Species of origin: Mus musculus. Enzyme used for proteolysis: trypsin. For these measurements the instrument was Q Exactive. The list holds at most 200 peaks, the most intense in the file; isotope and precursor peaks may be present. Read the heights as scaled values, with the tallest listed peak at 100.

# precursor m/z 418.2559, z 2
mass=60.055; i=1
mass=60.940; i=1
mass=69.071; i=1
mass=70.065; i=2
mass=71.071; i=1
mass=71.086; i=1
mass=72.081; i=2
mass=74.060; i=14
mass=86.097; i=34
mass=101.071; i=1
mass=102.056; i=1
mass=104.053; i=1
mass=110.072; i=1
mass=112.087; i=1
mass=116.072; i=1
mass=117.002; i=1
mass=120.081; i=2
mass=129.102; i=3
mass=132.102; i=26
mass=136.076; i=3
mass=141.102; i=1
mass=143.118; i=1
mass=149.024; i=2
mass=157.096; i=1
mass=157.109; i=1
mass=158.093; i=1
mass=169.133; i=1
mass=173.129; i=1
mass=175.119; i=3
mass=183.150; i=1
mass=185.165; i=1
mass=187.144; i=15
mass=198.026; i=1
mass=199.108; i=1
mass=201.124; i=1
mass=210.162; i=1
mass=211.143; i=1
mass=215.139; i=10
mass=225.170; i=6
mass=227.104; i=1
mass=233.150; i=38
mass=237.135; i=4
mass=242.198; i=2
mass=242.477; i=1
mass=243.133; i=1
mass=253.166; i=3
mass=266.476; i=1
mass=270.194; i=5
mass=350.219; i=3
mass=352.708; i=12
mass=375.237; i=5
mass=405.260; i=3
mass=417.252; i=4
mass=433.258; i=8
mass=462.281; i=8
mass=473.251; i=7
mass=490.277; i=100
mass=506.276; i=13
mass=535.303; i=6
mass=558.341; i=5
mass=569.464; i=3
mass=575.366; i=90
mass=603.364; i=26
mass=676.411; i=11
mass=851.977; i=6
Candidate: RLYGITI
P(correct): 70%
Lower-ranked matches: RIYGITI - 25%
Annotation, assuming the first:
mz,ion
490.277,b4
575.366,a5
233.150,y2
86.097,imm L/I
603.364,b5
132.102,y1
74.060,imm T
352.708,b6++
215.139,y2-H2O
462.281,a4
433.258,b3
473.251,b4-NH3
270.194,b2
136.076,imm Y
405.260,a3
253.166,b2-NH3
242.198,a2
112.087,imm R-NH3
Apparently also in the isolation window: VHIGQVIMSIR/3 at m/z 418.24, with y1 175.119, b2 237.135, b3 350.219, y3 375.237, y4 506.276, b5 535.303